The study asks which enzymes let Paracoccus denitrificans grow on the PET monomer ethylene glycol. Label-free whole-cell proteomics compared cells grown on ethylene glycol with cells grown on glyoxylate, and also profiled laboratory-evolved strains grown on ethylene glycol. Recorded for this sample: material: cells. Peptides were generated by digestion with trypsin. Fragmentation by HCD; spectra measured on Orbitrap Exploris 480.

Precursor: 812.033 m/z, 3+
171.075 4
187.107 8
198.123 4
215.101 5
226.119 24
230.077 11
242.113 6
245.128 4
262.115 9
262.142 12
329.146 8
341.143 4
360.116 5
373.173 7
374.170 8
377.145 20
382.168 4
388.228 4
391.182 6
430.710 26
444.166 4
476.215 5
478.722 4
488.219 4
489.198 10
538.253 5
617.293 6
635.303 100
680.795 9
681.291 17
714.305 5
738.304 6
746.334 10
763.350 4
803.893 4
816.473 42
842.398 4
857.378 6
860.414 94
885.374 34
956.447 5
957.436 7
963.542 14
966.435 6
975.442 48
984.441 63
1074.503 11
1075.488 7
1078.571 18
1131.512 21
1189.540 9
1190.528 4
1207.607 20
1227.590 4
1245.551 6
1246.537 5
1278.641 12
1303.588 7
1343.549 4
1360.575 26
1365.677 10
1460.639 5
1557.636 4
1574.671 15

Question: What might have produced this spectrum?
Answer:
1. GDLEEHGFVFNDVDPQPFEDK - 0.99

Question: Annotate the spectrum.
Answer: internal DV-CO 187.107 | internal PQ-CO 198.123 | internal DV 215.101 | internal PQ 226.119 | internal ND 230.077 | internal PF 245.128 | y2+ 262.142 | internal NDV 329.146 | b6++ 341.143 | y3-H2O+ 373.173 | internal PFE 374.170 | internal FND 377.145 | y3+ 391.182 | y7++ 430.710 | internal VFND 476.215 | y8++ 488.219 | internal PFED 489.198 | y4+ 538.253 | y5-H2O+ 617.293 | y5+ 635.303 | b12++ 680.795 | b6+ 681.291 | internal PQPFED 714.305 | b7+ 738.304 | y6-NH3+ 746.334 | y6+ 763.350 | y7-H2O+ 842.398 | a8+ 857.378 | y7+ 860.414 | b8+ 885.374 | a9+ 956.447 | y8-H2O+ 957.436 | b9-H2O+ 966.435 | y8+ 975.442 | b9+ 984.441 | y9+ 1074.503 | b10+ 1131.512 | y10+ 1189.540 | b11+ 1245.551 | y11+ 1303.588 | b12-NH3+ 1343.549 | b12+ 1360.575 | b14-NH3+ 1557.636 | b14+ 1574.671
Likely co-fragmented peptide: TSASAEDFPAFIVNR/2 at m/z 812.90, with y3+ 388.228 | y7+ 816.473 | y8+ 963.542 | y9+ 1078.571 | y10+ 1207.607 | y11+ 1278.641 | y12+ 1365.677